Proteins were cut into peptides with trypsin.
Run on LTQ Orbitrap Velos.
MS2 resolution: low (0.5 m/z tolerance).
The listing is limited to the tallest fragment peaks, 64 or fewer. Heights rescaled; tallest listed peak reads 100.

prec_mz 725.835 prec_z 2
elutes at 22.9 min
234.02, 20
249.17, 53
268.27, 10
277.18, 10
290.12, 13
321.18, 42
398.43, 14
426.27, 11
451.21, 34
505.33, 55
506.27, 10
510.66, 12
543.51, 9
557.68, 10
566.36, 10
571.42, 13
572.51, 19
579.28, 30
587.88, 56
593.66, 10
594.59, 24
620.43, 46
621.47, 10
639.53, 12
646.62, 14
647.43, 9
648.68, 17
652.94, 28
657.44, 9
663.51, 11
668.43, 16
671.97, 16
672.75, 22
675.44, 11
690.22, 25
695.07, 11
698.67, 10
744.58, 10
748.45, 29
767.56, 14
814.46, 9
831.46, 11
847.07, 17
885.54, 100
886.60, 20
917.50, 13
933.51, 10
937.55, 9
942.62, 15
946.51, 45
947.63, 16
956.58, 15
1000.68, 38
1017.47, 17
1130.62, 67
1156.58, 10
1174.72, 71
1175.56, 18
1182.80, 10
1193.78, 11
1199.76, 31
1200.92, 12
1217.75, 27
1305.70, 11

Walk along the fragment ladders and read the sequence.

The neutral mass calculated from the precursor m/z 725.835 and charge 2+ is 1449.655 Da.

y series, C-terminal residue first, counted from water plus a proton (19.018):
y2 234.02: +215.00 = possibly K/Q + S, or N + T (order not shown)
y3 321.18: +87.16 = S
y5 505.33: +184.15 = possibly A + L/I, or P + S (order not shown)
y6 620.43: +115.10 = D
y7 748.45: +128.02 = K/Q
y8 885.54: +137.09 = H
y9 1000.68: +115.14 = D
y(n) 1174.72: +174.04 = a mass that would fit S + S
The last y ion falls 275.94 short of MH+, which corresponds to possibly E + F, or E + M(+15.99), or L/I + Y (order not shown)

b series, N-terminal residue first, counted from a proton (1.007):
b2 277.18: +276.17 = possibly E + F, or E + M(+15.99), or L/I + Y (order not shown)
b(n) 451.21: +174.03 = a mass that would fit S + S
b(n) 566.36: +115.15 = D
b(n) 831.46: +265.10 = possibly H + K/Q (order not shown)
b(n) 946.51: +115.05 = D
b(n) 1017.47: +70.96 = A
b(n) 1130.62: +113.15 = L/I
b(n) 1217.75: +87.13 = S
Mass difference, last b ion to MH+ minus H2O: 214.90 = possibly K/Q + S, or N + T (order not shown)

These steps get as far as (276.17 Da)(174.03 Da)DH(K/Q)DALS(215.00 Da), leaving the gaps open. L is written for L/I.

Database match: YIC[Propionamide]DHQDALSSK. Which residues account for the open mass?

YI accounts for the 276.17 gap (calc. 276.147).
C[Propionamide] accounts for the 174.03 gap (calc. 174.046).
SK accounts for the 215.00 gap (calc. 215.127).
Peptide mass: 1449.656 Da (calculated).

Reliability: 90%
Fragment ions: y2 (234.02), a2 (249.17), b2 (277.18), y3 (321.18), b3 (451.21), y5 (505.33), y5 iso1 (506.27), b4 (566.36), y10²⁺ (587.88), y6 (620.43), y6 iso1 (621.47), a5 (675.44), y7 (748.45), b6-NH3 (814.46), b6 (831.46), y8 (885.54), y8 iso1 (886.60), b7 (946.51), b7 iso1 (947.63), y9 (1000.68), b8 (1017.47), b9 (1130.62), y10-H2O (1156.58), y10 (1174.72), y10 iso1 (1175.56), b10 (1217.75)